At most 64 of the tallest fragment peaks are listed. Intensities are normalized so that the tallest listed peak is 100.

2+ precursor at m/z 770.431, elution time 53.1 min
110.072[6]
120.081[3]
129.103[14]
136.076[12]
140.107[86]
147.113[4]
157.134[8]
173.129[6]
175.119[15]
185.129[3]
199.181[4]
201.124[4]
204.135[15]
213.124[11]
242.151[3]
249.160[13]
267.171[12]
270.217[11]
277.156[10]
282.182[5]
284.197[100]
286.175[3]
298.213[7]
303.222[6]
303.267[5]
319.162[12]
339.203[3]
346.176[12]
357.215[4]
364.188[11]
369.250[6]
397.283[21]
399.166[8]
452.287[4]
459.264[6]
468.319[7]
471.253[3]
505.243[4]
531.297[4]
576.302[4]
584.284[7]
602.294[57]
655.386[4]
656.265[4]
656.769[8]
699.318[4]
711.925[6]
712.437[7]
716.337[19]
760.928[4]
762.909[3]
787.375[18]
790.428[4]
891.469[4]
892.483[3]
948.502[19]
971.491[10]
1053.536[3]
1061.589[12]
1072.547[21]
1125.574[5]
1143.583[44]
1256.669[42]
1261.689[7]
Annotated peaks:
129.103: y1-H2O
147.113: y1
157.134: IA-CO internal
185.129: IA internal
204.135: y2
267.171: b2-NH3
270.217: K(prop)I-CO internal
284.197: b2
286.175: TK(prop) internal
298.213: K(prop)I internal
319.162: y3
339.203: ATK(prop)-H2O internal
357.215: ATK(prop) internal
369.250: K(prop)IA internal
397.283: b3
399.166: PWD internal
468.319: b4
505.243: y4
584.284: y5-H2O
602.294: y5
699.318: y6-NH3
716.337: y6
787.375: y7
971.491: y8
1072.547: y9
1125.574: y10-H2O
1143.583: y10
1256.669: y11
Proposed peptides:
- VK(prop)IATK(prop)ANPWDGK 0.90
Modified residues: propionylation on K2 and propionylation on K6
Molecular formula: C71H114N18O20
Calculated mass: 1538.8457 Da
Bond coverage: 11 of 12
Protein match: Aflatoxin B1 aldehyde reductase member 2 (AKR7A2, O43488)
Neutral mass: 1538.847 Da

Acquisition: Taxonomy: Homo sapiens. Experimental condition: strain: U2OS; material: cells (histone gel bands from total extract). Enzymatic digestion was performed using trypsin. Tandem mass spectra were obtained on Q Exactive HF by means of HCD fragmentation.